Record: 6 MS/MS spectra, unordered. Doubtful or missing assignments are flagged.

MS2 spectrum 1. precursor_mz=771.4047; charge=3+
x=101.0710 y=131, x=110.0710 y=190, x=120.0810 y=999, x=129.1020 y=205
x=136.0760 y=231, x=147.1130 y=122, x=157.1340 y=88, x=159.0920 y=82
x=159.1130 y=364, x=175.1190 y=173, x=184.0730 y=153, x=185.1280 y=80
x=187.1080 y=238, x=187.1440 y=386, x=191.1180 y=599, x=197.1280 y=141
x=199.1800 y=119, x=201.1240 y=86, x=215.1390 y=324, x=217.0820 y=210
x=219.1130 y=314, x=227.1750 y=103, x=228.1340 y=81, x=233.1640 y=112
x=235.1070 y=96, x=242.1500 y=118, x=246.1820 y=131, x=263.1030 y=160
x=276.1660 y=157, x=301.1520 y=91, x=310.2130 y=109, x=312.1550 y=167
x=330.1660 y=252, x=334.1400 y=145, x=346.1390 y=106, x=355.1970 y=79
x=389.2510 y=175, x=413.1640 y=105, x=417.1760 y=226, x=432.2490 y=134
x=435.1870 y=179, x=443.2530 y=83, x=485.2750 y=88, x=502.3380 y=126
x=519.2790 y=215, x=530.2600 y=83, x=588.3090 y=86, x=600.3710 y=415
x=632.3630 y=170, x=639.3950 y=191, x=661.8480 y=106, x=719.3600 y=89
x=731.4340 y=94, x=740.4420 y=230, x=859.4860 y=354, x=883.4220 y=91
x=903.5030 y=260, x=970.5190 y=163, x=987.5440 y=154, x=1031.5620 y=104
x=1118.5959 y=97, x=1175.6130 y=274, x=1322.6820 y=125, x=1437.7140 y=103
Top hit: AFDTILTLDFGSQYTHLITR (99%)
Formula: C106H162N26O32
Calculated monoisotopic mass: 2311.1848 Da
Precursor mass error: +3.2 ppm
Cleavages seen: 15 of 19
Order not shown by the fragments: A1-F2, I5-L8
Fragment assignments: 101.0710 -> imm(Q), 110.0710 -> imm(H), 120.0810 -> imm(F), 136.0760 -> imm(Y), 175.1190 -> y1, 187.1440 -> int TI-CO, 191.1180 -> a2, 197.1280 -> int TI-H2O, 199.1800 -> int IL-CO, 215.1390 -> int TI, 217.0820 -> int DT, 219.1130 -> b2, 227.1750 -> int IL, 235.1070 -> int FD-CO, 263.1030 -> int FD, 276.1660 -> y2, 312.1550 -> int DTI-H2O, 330.1660 -> int DTI, 334.1400 -> b3, 389.2510 -> y3, 417.1760 -> b4-H2O, 435.1870 -> b4, 443.2530 -> y7-H2O 2+, 502.3380 -> y4, 530.2600 -> b5-H2O, 588.3090 -> y10 2+, 639.3950 -> y5, 661.8480 -> y11 2+, 719.3600 -> y12 2+, 740.4420 -> y6, 903.5030 -> y7, 1031.5620 -> y8, 1118.5959 -> y9, 1175.6130 -> y10, 1322.6820 -> y11, 1437.7140 -> y12

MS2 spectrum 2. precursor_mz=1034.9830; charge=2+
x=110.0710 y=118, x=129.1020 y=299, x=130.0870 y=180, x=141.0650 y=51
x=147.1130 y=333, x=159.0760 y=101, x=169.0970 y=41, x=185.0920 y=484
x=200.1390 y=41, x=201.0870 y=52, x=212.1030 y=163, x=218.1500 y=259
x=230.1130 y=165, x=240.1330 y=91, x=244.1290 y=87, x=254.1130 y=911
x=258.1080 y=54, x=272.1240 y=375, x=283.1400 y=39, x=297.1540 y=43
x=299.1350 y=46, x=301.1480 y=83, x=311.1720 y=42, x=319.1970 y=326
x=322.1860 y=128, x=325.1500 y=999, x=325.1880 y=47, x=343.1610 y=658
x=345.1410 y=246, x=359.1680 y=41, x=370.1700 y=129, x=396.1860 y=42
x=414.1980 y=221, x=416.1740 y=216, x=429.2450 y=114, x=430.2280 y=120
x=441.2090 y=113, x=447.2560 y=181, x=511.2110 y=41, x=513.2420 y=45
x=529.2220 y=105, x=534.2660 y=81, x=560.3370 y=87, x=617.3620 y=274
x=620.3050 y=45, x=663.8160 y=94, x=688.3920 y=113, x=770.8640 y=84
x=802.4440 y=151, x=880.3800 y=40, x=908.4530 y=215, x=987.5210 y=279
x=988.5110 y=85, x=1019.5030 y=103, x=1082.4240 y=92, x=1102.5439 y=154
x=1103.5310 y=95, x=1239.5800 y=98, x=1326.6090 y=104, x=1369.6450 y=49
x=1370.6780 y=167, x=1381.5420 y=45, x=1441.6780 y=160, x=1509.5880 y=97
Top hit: (ac)-AASAADVDSHDGQNAGLQTAK (99%)
Formula: C83H133N27O35
Calculated monoisotopic mass: 2067.9457 Da
Precursor mass error: +2.8 ppm
Cleavages seen: 18 of 20
Order not shown by the fragments: A1-A2, G12-Q13
Fragment assignments: 110.0710 -> imm(H), 129.1020 -> y1-H2O, 130.0870 -> y1-NH3, 141.0650 -> int AS-H2O, 147.1130 -> y1, 159.0760 -> int AS, 185.0920 -> b2, 200.1390 -> y2-H2O, 212.1030 -> int QT-H2O, 218.1500 -> y2, 230.1130 -> int QT, 244.1290 -> a3, 254.1130 -> b3-H2O, 258.1080 -> int AAD, 272.1240 -> b3, 283.1400 -> int QTA-H2O, 301.1480 -> int QTA, 319.1970 -> y3, 325.1500 -> b4-H2O, 343.1610 -> b4, 345.1410 -> int SAAD, 396.1860 -> b5-H2O, 414.1980 -> b5, 429.2450 -> y4-H2O, 430.2280 -> y4-NH3, 447.2560 -> y4, 511.2110 -> b6-H2O, 529.2220 -> b6, 560.3370 -> y5, 617.3620 -> y6, 620.3050 -> y12 2+, 663.8160 -> y13 2+, 688.3920 -> y7, 770.8640 -> y15 2+, 802.4440 -> y8, 987.5210 -> y10, 1082.4240 -> b11, 1102.5439 -> y11, 1381.5420 -> b14, 1441.6780 -> y14

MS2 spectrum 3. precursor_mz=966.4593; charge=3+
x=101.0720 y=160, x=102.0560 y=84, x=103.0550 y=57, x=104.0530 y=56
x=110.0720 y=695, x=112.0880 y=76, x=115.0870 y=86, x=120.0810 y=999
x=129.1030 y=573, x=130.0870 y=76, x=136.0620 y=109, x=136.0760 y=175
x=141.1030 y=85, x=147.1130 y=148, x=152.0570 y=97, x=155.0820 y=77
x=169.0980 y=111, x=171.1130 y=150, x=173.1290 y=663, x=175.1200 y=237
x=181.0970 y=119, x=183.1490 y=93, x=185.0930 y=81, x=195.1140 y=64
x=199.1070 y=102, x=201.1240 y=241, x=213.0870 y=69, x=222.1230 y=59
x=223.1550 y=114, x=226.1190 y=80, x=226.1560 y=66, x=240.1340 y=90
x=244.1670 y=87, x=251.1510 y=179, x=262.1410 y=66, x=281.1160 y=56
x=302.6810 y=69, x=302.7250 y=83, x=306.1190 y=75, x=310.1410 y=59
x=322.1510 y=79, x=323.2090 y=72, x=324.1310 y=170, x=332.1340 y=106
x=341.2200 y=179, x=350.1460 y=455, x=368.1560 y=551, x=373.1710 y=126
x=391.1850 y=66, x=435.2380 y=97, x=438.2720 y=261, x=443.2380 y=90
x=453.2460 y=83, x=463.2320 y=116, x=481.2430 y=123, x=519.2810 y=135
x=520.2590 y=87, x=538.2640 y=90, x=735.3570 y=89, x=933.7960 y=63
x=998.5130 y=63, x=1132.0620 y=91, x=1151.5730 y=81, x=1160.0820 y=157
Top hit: ETHLGPLSSPFSRS(ph)PSTSTITDKEDK (30%) / ETHLGPLSS(ph)PFSRSPSTSTITDKEDK (15%) / ETHLGPLSSPFSRSPSTS(ph)TITDKEDK (10%) / ETHLGPLSSPFS(ph)RSPSTSTITDKEDK (10%)
Fragment assignments under the best match: 102.0560 -> a1, 110.0720 -> imm(H), 112.0880 -> imm(R-NH3), 120.0810 -> imm(F), 129.1030 -> y1-H2O, 130.0870 -> y1-NH3, 147.1130 -> y1, 155.0820 -> int GP, 171.1130 -> int LG, 173.1290 -> int LS-CO, 185.0930 -> int SP, 201.1240 -> int LS, 213.0870 -> b2-H2O, 223.1550 -> int HL-CO, 251.1510 -> int HL, 262.1410 -> y2, 350.1460 -> b3-H2O, 368.1560 -> b3, 373.1710 -> y3-H2O, 391.1850 -> y3, 453.2460 -> a4, 463.2320 -> b4-H2O, 481.2430 -> b4, 519.2810 -> y4, 520.2590 -> b5-H2O, 538.2640 -> b5, 735.3570 -> y6, 933.7960 -> precursor-H3PO4 3+, 1160.0820 -> y22-H3PO4 2+

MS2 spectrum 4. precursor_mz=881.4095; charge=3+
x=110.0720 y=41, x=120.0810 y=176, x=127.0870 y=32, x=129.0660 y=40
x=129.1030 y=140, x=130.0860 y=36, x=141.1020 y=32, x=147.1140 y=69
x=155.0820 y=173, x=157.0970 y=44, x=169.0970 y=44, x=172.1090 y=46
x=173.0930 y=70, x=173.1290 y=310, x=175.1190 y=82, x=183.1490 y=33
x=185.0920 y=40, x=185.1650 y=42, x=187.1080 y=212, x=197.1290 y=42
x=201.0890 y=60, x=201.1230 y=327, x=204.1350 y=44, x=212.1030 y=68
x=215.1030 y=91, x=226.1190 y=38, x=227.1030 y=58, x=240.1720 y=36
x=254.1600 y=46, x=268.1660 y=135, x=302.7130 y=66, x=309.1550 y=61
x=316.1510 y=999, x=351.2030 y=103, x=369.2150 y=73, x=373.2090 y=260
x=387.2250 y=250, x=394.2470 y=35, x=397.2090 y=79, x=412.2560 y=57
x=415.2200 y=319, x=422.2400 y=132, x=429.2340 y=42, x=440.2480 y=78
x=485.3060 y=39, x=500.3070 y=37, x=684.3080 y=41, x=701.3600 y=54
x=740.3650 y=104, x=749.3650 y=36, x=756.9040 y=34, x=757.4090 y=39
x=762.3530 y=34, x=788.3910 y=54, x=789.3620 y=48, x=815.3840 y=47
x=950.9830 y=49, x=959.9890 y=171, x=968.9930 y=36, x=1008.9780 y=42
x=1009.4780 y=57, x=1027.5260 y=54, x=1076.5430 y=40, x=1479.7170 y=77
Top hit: SLDVIPGLTAPNS(ph)TAGS(ph)ISGRDPEK (35%) / SLDVIPGLTAPNST(ph)AGS(ph)ISGRDPEK (25%) / SLDVIPGLT(ph)APNSTAGS(ph)ISGRDPEK (20%)
Fragment assignments under the best match: 127.0870 -> int PG-CO, 129.0660 -> int AG, 129.1030 -> y1-H2O, 130.0860 -> y1-NH3, 141.1020 -> int AP-CO, 147.1140 -> y1, 155.0820 -> int PG, 169.0970 -> int AP, 173.0930 -> int TA, 173.1290 -> a2, 187.1080 -> y3 2+, 201.1230 -> b2, 212.1030 -> int PN, 215.1030 -> int DV, 227.1030 -> int PE, 268.1660 -> int IPG, 316.1510 -> b3, 369.2150 -> int PGLT, 373.2090 -> y3, 387.2250 -> a4, 397.2090 -> b4-H2O, 415.2200 -> b4, 440.2480 -> int PGLTA, 701.3600 -> y6, 788.3910 -> y7, 1008.9780 -> y20-H3PO4 2+, 1009.4780 -> y20-H3PO4 2+ 13C, 1027.5260 -> y10-H3PO4

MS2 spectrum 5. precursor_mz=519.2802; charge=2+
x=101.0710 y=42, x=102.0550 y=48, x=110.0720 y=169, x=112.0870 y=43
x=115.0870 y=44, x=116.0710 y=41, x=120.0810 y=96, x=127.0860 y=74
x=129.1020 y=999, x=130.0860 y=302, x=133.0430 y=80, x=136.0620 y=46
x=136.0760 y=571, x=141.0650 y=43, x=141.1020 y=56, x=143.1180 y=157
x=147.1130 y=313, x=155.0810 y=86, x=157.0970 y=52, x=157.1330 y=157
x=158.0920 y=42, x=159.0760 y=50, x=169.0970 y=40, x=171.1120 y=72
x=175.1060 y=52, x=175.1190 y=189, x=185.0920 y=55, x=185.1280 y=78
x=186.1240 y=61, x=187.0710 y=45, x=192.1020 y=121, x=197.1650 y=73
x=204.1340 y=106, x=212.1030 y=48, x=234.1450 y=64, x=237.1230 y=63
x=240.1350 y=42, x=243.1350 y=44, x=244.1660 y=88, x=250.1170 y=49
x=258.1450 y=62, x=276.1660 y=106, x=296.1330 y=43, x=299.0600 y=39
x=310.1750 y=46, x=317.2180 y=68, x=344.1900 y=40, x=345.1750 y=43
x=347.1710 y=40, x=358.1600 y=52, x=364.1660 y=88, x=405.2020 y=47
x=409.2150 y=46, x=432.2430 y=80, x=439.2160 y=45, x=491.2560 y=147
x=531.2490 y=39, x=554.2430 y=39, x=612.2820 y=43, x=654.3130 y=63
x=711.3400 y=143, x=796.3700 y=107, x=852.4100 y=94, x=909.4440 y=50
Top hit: KILEDYEK (99%)
Formula: C47H76N10O16
Calculated monoisotopic mass: 1036.5441 Da
Precursor mass error: +1.7 ppm
Cleavages seen: 5 of 7
Order not shown by the fragments: L3-E4, Y6-E7
Fragment assignments: 102.0550 -> imm(E), 129.1020 -> y1-H2O, 130.0860 -> y1-NH3, 136.0760 -> imm(Y), 147.1130 -> y1, 234.1450 -> b4-NH3 2+, 258.1450 -> y2-H2O, 358.1600 -> int LED, 439.2160 -> y3, 554.2430 -> y4, 796.3700 -> y6, 909.4440 -> y7

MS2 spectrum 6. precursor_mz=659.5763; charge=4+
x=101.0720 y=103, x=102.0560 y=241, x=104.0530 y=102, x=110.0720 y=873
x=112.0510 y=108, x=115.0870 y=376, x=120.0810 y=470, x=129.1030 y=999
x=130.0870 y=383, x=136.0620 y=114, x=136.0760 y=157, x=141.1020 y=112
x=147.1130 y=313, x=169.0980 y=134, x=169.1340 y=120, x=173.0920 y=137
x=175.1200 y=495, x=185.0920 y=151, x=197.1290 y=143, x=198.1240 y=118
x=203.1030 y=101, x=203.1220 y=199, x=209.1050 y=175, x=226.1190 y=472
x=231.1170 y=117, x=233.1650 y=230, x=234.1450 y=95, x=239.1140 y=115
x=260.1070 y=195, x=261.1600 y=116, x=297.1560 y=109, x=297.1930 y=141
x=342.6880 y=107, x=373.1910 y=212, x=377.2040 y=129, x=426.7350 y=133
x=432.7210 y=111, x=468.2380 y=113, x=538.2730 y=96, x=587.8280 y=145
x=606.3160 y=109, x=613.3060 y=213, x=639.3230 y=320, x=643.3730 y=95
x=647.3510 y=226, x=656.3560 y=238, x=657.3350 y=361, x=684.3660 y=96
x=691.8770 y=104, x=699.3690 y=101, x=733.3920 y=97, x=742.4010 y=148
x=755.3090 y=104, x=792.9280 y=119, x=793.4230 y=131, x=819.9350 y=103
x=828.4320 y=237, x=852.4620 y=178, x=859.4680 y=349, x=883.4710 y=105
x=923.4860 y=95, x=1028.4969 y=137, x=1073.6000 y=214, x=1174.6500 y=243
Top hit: TTS(ph)RTQPQATTAHTTLPRPSTSSK (50%) / TTSRT(ph)QPQATTAHTTLPRPSTSSK (30%) / TT(ph)SRTQPQATTAHTTLPRPSTSSK (15%)
Fragment assignments under the best match: 101.0720 -> imm(Q), 110.0720 -> imm(H), 129.1030 -> y1-H2O, 130.0870 -> y1-NH3, 147.1130 -> y1, 185.0920 -> b2-H2O, 203.1030 -> b2, 234.1450 -> y2, 297.1560 -> int PQA, 373.1910 -> y7-NH3 2+, 587.8280 -> y11 2+, 606.3160 -> y6, 647.3510 -> y12-H2O 2+, 656.3560 -> y12 2+, 657.3350 -> b6-H3PO4, 691.8770 -> y13 2+, 733.3920 -> y14-H2O 2+, 742.4010 -> y14 2+, 755.3090 -> b6, 792.9280 -> y15 2+, 793.4230 -> y15 2+ 13C, 819.9350 -> y16-NH3 2+, 828.4320 -> y16 2+, 859.4680 -> y8, 883.4710 -> y17-H2O 2+, 1073.6000 -> y10, 1174.6500 -> y11

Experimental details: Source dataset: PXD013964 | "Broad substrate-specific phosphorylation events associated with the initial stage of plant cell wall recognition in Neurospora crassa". The sample was taken from Neurospora crassa. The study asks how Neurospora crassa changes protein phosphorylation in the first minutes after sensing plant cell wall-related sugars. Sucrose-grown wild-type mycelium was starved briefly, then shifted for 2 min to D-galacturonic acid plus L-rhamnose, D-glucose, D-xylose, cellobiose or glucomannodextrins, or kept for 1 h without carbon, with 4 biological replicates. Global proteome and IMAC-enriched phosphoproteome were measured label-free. Digestion: trypsin. Tandem mass spectra were obtained on Q Exactive.